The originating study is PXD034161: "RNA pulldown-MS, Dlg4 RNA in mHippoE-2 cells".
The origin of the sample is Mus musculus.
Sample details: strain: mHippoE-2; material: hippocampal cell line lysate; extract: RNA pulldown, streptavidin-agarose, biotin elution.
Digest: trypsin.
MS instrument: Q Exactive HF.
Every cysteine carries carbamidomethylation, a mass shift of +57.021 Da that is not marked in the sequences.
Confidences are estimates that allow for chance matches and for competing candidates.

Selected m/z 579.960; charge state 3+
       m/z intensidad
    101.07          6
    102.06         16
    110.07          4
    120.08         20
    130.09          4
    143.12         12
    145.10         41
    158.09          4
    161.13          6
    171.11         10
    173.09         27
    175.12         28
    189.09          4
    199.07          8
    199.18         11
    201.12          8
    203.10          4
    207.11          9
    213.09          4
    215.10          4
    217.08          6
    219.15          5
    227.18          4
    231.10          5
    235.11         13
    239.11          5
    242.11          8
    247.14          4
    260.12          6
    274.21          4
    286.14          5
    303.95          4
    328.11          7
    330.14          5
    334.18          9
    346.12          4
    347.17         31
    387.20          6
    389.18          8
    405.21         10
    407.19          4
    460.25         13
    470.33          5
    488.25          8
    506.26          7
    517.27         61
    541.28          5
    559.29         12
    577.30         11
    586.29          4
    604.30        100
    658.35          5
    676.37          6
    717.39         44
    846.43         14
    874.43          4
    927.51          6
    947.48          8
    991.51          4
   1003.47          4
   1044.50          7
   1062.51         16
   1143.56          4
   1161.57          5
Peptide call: TASFVAVDTELSGLGDR
Estimated confidence: 99%
Close rivals: -
Elemental formula: C74H120N20O28 | Calculated monoisotopic mass: 1736.8581 Da | Intensity explained: 90% | Bonds covered: 14 of 16 | Precursor neutral mass: 1736.858 Da
Ion assignments: 102.06 E immonium, 120.08 F immonium, 143.12 int(VA-CO), 145.10 a2, 158.09 y1-NH3, 171.11 int(VA), 173.09 b2, 175.12 y1, 189.09 int(DT-CO), 199.07 int(DT-H2O), 201.12 int(LS), 203.10 int(TE-CO), 207.11 int(SF-CO), 213.09 int(TE-H2O), 215.10 int(VD), 217.08 int(DT), 219.15 int(FV-CO), 231.10 int(TE), 235.11 int(SF), 242.11 b3-H2O, 247.14 int(FV), 260.12 b3, 286.14 int(AVD), 328.11 int(DTE-H2O), 330.14 y3-NH3, 334.18 int(SFV), 346.12 int(DTE), 347.17 y3, 389.18 b4-H2O, 405.21 int(ASFV), 407.19 b4, 460.25 y4, 488.25 b5-H2O, 506.26 b5, 517.27 y5, 559.29 b6-H2O, 577.30 b6, 586.29 y6-H2O, 604.30 y6, 658.35 b7-H2O, 676.37 b7, 717.39 y7, 846.43 y8, 874.43 b9-H2O, 947.48 y9, 1003.47 b10-H2O, 1044.50 y10-H2O, 1062.51 y10, 1143.56 y11-H2O, 1161.57 y11